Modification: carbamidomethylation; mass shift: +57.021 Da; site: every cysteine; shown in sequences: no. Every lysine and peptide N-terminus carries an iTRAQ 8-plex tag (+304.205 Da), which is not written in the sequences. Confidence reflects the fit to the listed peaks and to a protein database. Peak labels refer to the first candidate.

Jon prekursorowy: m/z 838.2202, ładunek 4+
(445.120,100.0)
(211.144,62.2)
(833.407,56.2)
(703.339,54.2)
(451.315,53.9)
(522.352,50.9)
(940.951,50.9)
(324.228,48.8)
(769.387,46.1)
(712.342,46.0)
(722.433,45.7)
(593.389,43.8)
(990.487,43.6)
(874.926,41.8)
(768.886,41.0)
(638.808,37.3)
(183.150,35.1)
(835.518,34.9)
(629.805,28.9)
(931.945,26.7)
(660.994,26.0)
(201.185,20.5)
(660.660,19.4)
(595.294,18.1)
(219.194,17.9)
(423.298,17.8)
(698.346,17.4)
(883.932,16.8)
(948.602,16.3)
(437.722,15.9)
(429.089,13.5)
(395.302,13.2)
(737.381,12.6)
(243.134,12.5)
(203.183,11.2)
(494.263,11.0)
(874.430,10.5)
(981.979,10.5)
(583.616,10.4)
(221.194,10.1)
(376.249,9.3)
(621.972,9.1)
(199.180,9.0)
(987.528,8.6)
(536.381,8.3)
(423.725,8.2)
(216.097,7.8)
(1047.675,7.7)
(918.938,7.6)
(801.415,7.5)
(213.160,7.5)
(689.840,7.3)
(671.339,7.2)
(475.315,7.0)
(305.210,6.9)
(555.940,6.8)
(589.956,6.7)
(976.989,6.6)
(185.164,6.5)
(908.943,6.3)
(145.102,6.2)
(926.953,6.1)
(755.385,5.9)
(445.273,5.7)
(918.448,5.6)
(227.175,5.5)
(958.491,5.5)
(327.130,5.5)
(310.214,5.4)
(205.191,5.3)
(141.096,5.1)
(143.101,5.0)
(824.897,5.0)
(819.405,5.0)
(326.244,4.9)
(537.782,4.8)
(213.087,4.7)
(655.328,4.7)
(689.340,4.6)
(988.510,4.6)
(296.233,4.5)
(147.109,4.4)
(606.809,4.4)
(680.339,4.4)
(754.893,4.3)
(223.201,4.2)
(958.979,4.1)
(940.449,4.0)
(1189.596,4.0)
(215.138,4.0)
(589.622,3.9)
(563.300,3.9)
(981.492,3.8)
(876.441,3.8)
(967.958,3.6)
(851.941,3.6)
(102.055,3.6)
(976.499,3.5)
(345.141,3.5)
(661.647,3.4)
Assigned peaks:
102.055 immonium E
183.150 int PL-CO
185.164 int LV-CO
199.180 int LL-CO
211.144 int PL
213.160 int LV
215.138 int LE-CO
216.097 int TN
227.175 int LL
243.134 int LE
305.210 cleaved tag
310.214 int VPL
324.228 int PLL
326.244 int LLV
327.130 int ETN-H2O
345.141 int ETN
376.249 b(1)
423.298 int VPLL
437.722 b(5)^2+
451.315 y(1)
475.315 b(2)
494.263 b(6)^2+
522.352 y(2)
536.381 int PLLVL
537.782 b(7)^2+
593.389 y(3)
595.294 b(8)^2+
629.805 b(9)-H2O^2+
638.808 b(9)^2+
703.339 b(10)-H2O^2+
712.342 b(10)^2+
722.433 y(4)
737.381 b(4)
768.886 b(11)^2+
769.387 b(11)^2+ M+1
833.407 b(12)^2+
835.518 y(5)
874.430 b(5)
874.926 b(13)-H2O^2+
883.932 b(13)^2+
931.945 b(14)-H2O^2+
940.951 b(14)^2+
948.602 y(6)
981.492 b(15)-H2O^2+
981.979 b(15)-NH3^2+
987.528 b(6)
990.487 b(15)^2+
1047.675 y(7)
1189.596 b(8)
Likeliest peptide: AVM[+15.9949]DHISDSFLETNVPLLVLIEAAK, 0.99
Modifications: oxidation on M3
Precursor error: +1.6 ppm
Matched intensity: 70%
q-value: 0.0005

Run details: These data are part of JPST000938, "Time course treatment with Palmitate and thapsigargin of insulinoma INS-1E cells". Sample from Rattus rattus. Recorded for this sample: material: INS-1E insulinoma cells; strain: INS-1E. The digestion used trypsin. Fragmentation: HCD; instrument: LTQ Orbitrap Velos.